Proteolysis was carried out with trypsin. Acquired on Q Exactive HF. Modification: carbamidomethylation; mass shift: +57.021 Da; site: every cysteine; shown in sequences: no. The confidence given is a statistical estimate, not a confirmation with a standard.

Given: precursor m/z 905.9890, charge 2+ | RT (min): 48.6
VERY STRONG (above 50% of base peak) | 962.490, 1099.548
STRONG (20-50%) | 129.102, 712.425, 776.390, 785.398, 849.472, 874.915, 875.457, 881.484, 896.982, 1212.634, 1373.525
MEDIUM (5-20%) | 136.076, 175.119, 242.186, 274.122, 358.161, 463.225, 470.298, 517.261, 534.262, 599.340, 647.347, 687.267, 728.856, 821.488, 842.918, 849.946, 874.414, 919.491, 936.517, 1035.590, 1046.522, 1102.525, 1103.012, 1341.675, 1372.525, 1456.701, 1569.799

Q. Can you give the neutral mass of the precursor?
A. 1809.963 Da, which is the difference m/z − 1.00728 multiplied by 2.

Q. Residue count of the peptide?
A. Length: 17 residues.

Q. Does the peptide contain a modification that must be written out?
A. Nope.

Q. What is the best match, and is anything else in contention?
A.
  LKLDEIHSVELAGGSSR: almost certain, 99%

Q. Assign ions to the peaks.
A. y1 (175.119) | b2 (242.186) | internal LDE (358.161) | y5 (463.225) | b4 (470.298) | y6 (534.262) | b5 (599.340) | y7 (647.347) | b6 (712.425) | y14++ (728.856) | y8 (776.390) | y15++ (785.398) | y9 (875.457) | precursor-H2O++ (896.982) | b8-NH3 (919.491) | b8 (936.517) | y10 (962.490) | b9 (1035.590) | y11 (1099.548) | y12 (1212.634) | y13 (1341.675) | y14 (1456.701) | y15 (1569.799)

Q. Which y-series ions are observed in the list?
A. y1, y5, y6, y7, y8, y9, y10, y11, y12, y13, y14 and y15.

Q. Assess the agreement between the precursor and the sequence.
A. The theoretical value, m/z 905.9865, yields a relative error of +2.7 ppm.